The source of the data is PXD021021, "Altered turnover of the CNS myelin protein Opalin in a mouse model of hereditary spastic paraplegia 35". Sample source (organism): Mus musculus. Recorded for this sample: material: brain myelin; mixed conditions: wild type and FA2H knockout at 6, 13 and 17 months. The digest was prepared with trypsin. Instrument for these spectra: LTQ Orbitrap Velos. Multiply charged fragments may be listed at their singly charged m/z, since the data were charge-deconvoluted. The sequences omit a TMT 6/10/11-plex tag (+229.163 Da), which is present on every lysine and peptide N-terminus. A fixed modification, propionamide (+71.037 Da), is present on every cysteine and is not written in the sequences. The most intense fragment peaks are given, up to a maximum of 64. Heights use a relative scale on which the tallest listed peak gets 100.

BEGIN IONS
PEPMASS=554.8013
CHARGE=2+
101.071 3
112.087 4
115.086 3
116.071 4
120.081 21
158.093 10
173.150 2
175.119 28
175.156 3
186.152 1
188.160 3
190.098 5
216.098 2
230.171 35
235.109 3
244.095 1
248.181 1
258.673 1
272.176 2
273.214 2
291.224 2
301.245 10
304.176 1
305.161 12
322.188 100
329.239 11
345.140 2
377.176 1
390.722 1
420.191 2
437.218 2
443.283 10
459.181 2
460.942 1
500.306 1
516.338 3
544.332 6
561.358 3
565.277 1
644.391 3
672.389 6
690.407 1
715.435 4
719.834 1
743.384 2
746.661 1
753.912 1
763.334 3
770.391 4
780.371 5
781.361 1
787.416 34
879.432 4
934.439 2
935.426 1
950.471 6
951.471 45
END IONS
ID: VNTQDFR
Probability correct: 99%
Elemental formula: C45[13C]4H78N13[15N]O15
Error: +0.4 ppm
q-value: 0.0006
Protein match: Tight junction protein 2 (Tjp2, Q9Z0U1)
Protein positions: 538-544
Neutral mass: 1107.588 Da
Residues whose order the peaks leave open: none
Labelled peaks:
- y2, 322.188
- tag ion, 230.171
- b5, 787.416
- y1, 175.119
- immonium F, 120.081
- y2-NH3, 305.161
- b1, 329.239
- y1-NH3, 158.093
- a1, 301.245
- b2, 443.283
- b3, 544.332
- b4, 672.389
- y6, 780.371
- immonium R-NH3, 112.087
- b5-NH3, 770.391
- y6-NH3, 763.334
- a4, 644.391
- a3, 516.338
- immonium Q, 101.071
- internal NTQD, 459.181
- y3-NH3, 420.191
- y3, 437.218
- internal NT, 216.098
- internal TQD, 345.140
- internal QD, 244.095
- y4, 565.277
- y2-H2O, 304.176